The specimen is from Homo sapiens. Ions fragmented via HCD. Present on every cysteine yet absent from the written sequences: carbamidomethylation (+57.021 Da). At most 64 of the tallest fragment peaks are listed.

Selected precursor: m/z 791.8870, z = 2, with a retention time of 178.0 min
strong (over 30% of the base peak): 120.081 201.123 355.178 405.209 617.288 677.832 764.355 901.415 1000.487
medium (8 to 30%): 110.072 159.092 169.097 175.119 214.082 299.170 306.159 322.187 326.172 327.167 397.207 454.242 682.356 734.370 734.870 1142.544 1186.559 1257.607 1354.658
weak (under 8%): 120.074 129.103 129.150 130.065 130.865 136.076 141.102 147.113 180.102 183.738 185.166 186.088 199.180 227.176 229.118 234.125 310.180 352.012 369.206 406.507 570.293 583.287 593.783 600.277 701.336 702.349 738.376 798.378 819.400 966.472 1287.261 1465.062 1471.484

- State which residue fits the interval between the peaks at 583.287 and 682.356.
  The step is 99.069; valine (V) has residue mass 99.068 and matches it.

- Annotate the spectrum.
  175.119,y1 +R
405.209,y3 +TE
617.288,y5 +PD
764.355,y6 +F
901.415,y7 +H
1000.487,y8 +V
1186.559,y9 +W
593.783,y9^2
1257.607,y10 +A
1354.658,y11 +P
677.832,y11^2
734.370,y12^2 +L
229.118,b2 +DL
326.172,b3 +P
397.207,b4 +A
583.287,b5 +W
682.356,b6 +V
819.400,b7 +H
966.472,b8 +F
201.123,a2
141.102,internal PA-CO
169.097,internal PA
355.178,internal PAW
454.242,internal PAWV
738.376,internal PAWVHF
110.072,imm(H)
120.081,imm(F)
159.092,imm(W)

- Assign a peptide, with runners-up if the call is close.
  1) DLPAWVHFPDTER (confidence 99%)